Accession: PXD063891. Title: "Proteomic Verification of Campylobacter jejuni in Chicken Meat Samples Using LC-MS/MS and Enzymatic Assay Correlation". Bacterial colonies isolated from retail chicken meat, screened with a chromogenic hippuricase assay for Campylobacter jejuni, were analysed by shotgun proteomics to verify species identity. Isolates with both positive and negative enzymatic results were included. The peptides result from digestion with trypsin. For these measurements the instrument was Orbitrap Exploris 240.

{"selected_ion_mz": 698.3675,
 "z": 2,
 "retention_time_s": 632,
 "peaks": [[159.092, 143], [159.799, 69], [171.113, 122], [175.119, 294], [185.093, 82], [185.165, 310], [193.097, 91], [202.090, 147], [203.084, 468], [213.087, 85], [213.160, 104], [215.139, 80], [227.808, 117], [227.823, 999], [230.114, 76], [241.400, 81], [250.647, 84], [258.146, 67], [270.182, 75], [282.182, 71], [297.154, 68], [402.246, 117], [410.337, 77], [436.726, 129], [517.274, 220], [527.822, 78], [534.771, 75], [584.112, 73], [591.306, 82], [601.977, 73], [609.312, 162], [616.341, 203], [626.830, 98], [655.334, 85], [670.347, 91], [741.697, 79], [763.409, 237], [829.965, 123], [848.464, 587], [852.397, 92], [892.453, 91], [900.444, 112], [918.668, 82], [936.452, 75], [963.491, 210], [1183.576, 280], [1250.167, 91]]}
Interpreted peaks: y1 at 175.119, y7 at 848.464, y8 at 963.491, y10 at 1183.576, b2 at 213.160, b3 at 270.182, a2 at 185.165
Candidate sequences:
#1 LVGYDPYITQAR (0.90)
Molecular formula: C64H98N16O19
Calculated mass: 1394.7194 Da
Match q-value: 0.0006
Observed mass: 1394.720 Da